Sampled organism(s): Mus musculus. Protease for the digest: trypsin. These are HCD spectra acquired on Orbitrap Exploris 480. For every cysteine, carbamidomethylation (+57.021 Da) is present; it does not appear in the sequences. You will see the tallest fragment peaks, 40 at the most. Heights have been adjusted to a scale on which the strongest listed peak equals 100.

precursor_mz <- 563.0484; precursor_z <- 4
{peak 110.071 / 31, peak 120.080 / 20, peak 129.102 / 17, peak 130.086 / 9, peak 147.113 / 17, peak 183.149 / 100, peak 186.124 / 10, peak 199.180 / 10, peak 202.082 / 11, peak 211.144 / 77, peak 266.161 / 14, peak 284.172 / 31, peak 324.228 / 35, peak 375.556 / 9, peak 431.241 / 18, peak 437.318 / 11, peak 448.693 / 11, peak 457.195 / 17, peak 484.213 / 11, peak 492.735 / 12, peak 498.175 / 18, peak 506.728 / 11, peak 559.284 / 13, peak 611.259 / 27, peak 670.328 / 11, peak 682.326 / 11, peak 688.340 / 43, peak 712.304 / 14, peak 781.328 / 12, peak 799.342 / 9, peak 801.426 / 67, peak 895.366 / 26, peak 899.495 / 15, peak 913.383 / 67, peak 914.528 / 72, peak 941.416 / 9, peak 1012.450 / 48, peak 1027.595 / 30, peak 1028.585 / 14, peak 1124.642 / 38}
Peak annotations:
- y1, 147.113
- y2, 284.172
- y3, 431.241
- y5, 688.340
- y6, 801.426
- y8, 1027.595
- y9, 1124.642
- y9^3, 375.556
- b4, 498.175
- b5, 611.259
- b6, 712.304
- b7, 799.342
- b8, 913.383
- b8^2, 457.195
- b9, 1012.450
- b9^2, 506.728
- y1-H2O, 129.102
- y1-NH3, 130.086
- y2-H2O, 266.161
- y5-H2O, 670.328
- b7-H2O, 781.328
- b8-H2O, 895.366
- internal LP-CO, 183.149
- internal SN, 202.082
- internal LP, 211.144
- internal LPL, 324.228
- imm. H, 110.071
- imm. F, 120.080
Likeliest peptide: ACEHLTSNVLPLLLEQFHK, 0.99
Chemical formula: C101H161N27O29S
Theoretical neutral mass: 2248.1674 Da
Precursor mass error: -1.3 ppm
Explained intensity: 81%
Bonds covered: 13 of 18
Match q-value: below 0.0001
From protein: MMS19 nucleotide excision repair protein homolog (Mms19, Q9D071)
Residues: 386-404
Taxon: Mus musculus
Precursor neutral mass: 2248.164 Da
Order not fixed by the main ion series: A1-H4, E15-Q16